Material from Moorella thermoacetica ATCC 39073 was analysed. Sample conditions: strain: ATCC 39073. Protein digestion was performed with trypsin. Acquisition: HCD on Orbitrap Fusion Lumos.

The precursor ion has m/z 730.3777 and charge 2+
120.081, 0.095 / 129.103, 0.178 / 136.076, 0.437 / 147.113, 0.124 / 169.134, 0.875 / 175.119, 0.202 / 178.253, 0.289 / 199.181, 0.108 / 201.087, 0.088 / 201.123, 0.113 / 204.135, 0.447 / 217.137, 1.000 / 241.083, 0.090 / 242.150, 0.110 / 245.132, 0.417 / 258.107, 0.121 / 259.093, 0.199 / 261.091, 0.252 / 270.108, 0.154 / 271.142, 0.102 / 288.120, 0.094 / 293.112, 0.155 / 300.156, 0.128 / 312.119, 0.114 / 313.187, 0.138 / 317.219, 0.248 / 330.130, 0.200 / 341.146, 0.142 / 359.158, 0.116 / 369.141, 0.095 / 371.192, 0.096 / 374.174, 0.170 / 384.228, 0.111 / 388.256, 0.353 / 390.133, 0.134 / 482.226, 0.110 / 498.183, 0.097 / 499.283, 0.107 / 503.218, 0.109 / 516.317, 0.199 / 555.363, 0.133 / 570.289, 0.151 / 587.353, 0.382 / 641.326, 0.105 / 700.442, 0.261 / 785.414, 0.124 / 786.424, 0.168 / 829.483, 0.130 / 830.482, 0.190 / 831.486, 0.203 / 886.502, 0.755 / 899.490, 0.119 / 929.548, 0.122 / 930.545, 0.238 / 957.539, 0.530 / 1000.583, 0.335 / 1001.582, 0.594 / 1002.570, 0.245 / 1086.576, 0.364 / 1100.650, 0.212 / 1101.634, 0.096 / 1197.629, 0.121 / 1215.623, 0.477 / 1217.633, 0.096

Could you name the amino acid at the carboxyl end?
Lysine (K)

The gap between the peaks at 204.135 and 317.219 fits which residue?
Gap 113.084: leucine or isoleucine (L/I), residue mass 113.084.

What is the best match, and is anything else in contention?
LMEEAGELAQAIGK
Assignment confidence: high, 99%

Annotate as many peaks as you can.
129.10  y1-H2O
147.11  y1
201.09  EA internal
204.14  y2
217.14  a2
241.08  EE-H2O internal
242.15  AIG internal
245.13  b2
258.11  EAG internal
259.09  EE internal
261.09  ME internal
271.14  AQA internal
300.16  GEL internal
312.12  EEA-H2O internal
313.19  LAQ internal
317.22  y3
330.13  EEA internal
371.19  AGEL internal
374.17  b3
384.23  LAQA internal
388.26  y4
390.13  MEE internal
499.28  y5-NH3
503.22  b4
516.32  y5
587.35  y6
700.44  y7
829.48  y8
886.50  y9
957.54  y10
1086.58  y11
1215.62  y12
Looks chimeric with: ESAAVAVESGLIVGR/2 at m/z 729.40, with y1 175.12, b3 288.12, b4 359.16, y9 929.55, y10 1000.58